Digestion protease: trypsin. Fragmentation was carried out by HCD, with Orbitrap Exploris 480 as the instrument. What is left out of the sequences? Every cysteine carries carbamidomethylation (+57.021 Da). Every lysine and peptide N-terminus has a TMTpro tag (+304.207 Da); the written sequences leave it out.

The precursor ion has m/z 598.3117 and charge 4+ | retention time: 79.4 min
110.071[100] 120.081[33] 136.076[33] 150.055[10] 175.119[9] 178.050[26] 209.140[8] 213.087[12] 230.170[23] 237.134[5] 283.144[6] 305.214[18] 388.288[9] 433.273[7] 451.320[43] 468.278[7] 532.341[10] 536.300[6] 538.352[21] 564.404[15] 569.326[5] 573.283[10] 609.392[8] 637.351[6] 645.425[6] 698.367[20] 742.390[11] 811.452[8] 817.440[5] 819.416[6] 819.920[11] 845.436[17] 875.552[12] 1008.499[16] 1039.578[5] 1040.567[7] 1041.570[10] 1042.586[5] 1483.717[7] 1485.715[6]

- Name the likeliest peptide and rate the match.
  YTEFYHVPTHSDASK, secure

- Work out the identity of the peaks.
  y1 451.32, y2 538.35, y3 609.39, y5 811.45, b1 468.28, b2 569.33, b3 698.37, b4 845.44, b5 1008.50, b6^2 573.28, a4 817.44, internal HV-CO 209.14, internal HV 237.13, immonium H 110.07, immonium F 120.08, immonium Y 136.08, whole tag 305.21

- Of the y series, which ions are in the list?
  y1, y2, y3 and y5.

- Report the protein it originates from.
  PDZ and LIM domain protein 5 (PDLIM5, Q96HC4), residues 247 to 261.

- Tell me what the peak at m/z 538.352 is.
  It is y2 at m/z 538.352: the last 2 residues (SK), charge 1+.